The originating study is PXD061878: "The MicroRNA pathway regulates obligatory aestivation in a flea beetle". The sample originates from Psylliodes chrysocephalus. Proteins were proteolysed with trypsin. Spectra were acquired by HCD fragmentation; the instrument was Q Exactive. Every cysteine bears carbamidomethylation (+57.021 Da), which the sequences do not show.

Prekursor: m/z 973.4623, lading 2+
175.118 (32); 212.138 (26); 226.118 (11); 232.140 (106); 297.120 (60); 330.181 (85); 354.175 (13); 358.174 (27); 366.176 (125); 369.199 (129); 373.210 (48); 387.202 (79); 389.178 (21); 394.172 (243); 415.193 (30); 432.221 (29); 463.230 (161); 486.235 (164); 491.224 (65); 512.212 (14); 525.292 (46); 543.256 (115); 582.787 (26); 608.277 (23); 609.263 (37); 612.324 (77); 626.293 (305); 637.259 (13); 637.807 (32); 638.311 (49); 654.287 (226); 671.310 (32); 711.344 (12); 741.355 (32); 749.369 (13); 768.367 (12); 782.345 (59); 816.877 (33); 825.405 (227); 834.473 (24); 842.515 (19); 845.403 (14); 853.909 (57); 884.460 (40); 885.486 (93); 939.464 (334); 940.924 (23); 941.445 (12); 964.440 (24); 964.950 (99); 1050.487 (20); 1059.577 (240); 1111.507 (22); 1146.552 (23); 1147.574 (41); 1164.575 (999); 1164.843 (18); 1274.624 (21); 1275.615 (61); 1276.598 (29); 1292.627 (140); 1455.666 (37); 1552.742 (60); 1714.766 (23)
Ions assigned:
mz,ion
175.118,y1
232.140,y2
369.199,y3
525.292,y5
612.324,y6
741.355,y7
939.464,y9
1164.575,y11
582.787,y11^2
1292.627,y12
1552.742,y14
825.405,y15^2
853.909,y16^2
297.120,b3
394.172,b4
491.224,b5
654.287,b6
782.345,b7
1714.766,b16
1050.487,y10-NH3
1146.552,y11-H2O
1274.624,y12-H2O
1275.615,y12-NH3
637.807,y12-H2O^2
638.311,y12-NH3^2
768.367,y14-NH3^2
816.877,y15-NH3^2
845.403,y16-NH3^2
637.259,b6-NH3
366.176,a4
463.230,a5
626.293,a6
964.440,parent-H2O^2
964.950,parent-NH3^2
226.118,internal QP
354.175,internal QPQ
358.174,internal PPY
389.178,internal PYQ
486.235,internal PPYQ
711.344,internal PPYQPQ
Best match: [Gln->pyro-Glu]-QQGPPYQPQPTESGVHGR
Confidence: 99%
Mods: cyclisation to pyroglutamate on the N-terminus
Molecular formula: C84H124N26O28
Monoisotopic mass: 1944.9078 Da
Share of listed intensity explained: 79%
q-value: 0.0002
From protein: Titin (PSYICH_LOCUS13344, A0A9P0D1M7)